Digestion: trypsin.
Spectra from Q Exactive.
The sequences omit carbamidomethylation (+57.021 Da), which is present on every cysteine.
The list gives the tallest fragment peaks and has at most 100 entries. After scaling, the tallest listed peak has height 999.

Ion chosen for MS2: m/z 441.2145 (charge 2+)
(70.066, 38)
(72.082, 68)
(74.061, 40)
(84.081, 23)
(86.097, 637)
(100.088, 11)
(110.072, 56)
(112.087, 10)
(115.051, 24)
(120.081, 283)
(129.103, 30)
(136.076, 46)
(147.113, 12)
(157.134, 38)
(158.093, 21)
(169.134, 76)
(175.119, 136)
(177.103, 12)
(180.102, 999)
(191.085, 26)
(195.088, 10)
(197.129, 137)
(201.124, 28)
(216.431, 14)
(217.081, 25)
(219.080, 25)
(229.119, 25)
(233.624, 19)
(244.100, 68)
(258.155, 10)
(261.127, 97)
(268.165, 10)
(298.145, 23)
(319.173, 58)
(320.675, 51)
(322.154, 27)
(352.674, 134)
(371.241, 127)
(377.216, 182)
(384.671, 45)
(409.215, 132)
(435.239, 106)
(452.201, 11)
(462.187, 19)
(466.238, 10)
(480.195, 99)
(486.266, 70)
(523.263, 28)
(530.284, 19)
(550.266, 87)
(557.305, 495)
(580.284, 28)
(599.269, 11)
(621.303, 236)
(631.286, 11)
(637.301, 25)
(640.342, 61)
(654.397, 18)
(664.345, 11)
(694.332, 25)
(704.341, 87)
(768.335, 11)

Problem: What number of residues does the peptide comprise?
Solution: The peptide is 7 residues long.

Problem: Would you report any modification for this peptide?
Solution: Yes (oxidation on M2 and oxidation on M6).

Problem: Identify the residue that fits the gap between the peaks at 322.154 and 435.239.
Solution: The observed gap, 113.085, agrees with the residue mass of leucine or isoleucine (L/I), 113.084.

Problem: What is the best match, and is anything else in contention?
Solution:
1) LM(+15.99)ADIM(+15.99)R (near certain, 99%)

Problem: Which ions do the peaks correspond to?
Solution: 175.119 y1; 322.154 y2; 435.239 y3; 550.266 y4; 621.303 y5; 768.335 y6; 384.671 y6 2+; 261.127 b2; 158.093 y1-NH3; 258.155 y2-CH4SO; 371.241 y3-CH4SO; 486.266 y4-CH4SO; 557.305 y5-CH4SO; 704.341 y6-CH4SO; 352.674 y6-CH4SO 2+; 197.129 b2-CH4SO; 268.165 b3-CH4SO; 409.215 parent-CH4SO 2+; 86.097 Imm-L/I; 112.087 Imm-R-NH3
Another precursor seems to contribute: HGGGGGGFGGGGFGSR, 3+, precursor 440.87. Ions: 195.088 b2; 319.173 y3; 466.238 y4; 480.195 b7; 523.263 y5; 580.284 y6; 637.301 y7